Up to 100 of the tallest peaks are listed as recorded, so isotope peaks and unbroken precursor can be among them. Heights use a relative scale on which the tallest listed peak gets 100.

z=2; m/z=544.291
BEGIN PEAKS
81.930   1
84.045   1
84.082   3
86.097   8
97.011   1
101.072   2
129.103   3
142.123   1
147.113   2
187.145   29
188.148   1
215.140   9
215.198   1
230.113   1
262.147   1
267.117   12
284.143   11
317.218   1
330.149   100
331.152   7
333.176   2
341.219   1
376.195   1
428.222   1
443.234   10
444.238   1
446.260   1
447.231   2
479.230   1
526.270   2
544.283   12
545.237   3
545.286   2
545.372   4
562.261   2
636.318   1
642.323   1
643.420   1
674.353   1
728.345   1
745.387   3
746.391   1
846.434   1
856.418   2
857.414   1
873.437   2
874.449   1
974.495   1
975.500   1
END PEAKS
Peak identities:
y1 +K 147.113
y3 +AD 333.176
y4 +I 446.260
y6 +NN 674.353
y7 +A 745.387
y8 +Q 873.437
y9 +T 974.495
b2 +IT 215.140
b6 642.323
y1-H2O 129.103
y8-NH3 856.418
y8-H2O++ 428.222
y9-NH3++ 479.230
a2 187.145
immonium Q-NH3 84.045
immonium K-NH3 84.082
immonium L/I 86.097
immonium Q 101.072
a2 iso1 188.148
y7 iso1 746.391
y9 iso1 975.500
Proposed sequence: ITQANNIADK
Chance of being right: 0.99
Formula: C45H78N14O17 | Matched intensity: 30% | Backbone bonds with an ion: 7 of 9 | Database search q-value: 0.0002 | Observed mass: 1086.567 Da

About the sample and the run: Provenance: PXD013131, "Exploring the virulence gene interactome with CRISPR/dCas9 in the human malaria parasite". This sample is of Plasmodium falciparum 3D7 origin. The sample: strain: 3D7. The sample was digested using trypsin. Recorded with HCD fragmentation (instrument: Q Exactive HF-X).